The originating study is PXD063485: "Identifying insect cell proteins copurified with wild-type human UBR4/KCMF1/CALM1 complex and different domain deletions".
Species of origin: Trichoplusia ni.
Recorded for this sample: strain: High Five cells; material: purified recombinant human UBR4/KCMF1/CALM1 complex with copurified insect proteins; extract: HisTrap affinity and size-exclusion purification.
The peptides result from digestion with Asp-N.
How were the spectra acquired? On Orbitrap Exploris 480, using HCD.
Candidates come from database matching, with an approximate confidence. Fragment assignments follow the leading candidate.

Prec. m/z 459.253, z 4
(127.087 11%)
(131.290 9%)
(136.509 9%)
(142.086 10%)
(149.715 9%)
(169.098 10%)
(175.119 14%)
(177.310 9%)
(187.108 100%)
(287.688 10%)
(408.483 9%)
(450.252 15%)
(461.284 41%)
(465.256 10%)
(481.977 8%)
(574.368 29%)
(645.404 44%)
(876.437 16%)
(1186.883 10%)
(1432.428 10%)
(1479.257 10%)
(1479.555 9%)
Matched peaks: 175.12 is y(1) | 461.28 is y(4) | 574.37 is y(5) | 287.69 is y(5)++ | 645.40 is y(6) | 187.11 is a(2)
Peptide: DVQVHPEWVVAIGTKR
Posterior probability: 0.90
Chemical formula: C83H132N24O23; Monoisotopic mass: 1832.9897 Da; Cleavages seen: 4 of 15; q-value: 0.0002; Protein match: TAF5-like RNA polymerase II p300/CBP-associated factor-associated factor 65 kDa subunit 5L (LOC113496328, A0A7E5VSG9); Measured neutral mass: 1832.983 Da